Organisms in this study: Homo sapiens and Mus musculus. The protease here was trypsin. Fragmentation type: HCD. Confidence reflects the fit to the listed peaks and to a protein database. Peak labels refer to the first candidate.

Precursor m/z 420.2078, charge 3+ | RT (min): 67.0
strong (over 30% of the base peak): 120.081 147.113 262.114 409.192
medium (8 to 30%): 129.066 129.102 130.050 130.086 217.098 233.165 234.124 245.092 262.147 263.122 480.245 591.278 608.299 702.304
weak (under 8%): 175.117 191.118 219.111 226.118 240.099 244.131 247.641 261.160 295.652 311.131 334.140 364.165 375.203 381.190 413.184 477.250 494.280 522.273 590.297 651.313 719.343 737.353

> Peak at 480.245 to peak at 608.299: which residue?
The gap comes to 128.054. The residue that fits is glutamine (Q), residue mass 128.059.

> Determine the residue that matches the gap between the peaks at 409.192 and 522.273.
Difference 113.081, in line with leucine or isoleucine (L/I) (residue mass 113.084).

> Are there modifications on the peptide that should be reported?
No, nothing to report.

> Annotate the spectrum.
- imm. F, 120.081
- y1-H2O, 129.102
- y1-NH3, 130.086
- y1, 147.113
- internal AF-CO, 191.118
- internal AF, 219.111
- internal FL-CO, 233.165
- a2, 234.124
- y2-H2O, 244.131
- b2-NH3, 245.092
- internal FL, 261.160
- b2, 262.114
- y5-H2O++, 295.652
- internal AFD, 334.140
- internal NFL, 375.203
- a3, 381.190
- b3, 409.192
- y4, 480.245
- b4, 522.273
- y5-H2O, 590.297
- y5-NH3, 591.278
- y5, 608.299
- b5, 651.313
- y6-H2O, 719.343
- y6, 737.353

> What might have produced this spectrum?
FNFLEQAFDK (99%)

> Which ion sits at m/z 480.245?
m/z 480.245 corresponds to y4, i.e. the last 4 residues (AFDK), charge 1+.

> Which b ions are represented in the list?
b2, b3, b4 and b5.

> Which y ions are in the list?
y1, y4, y5 and y6.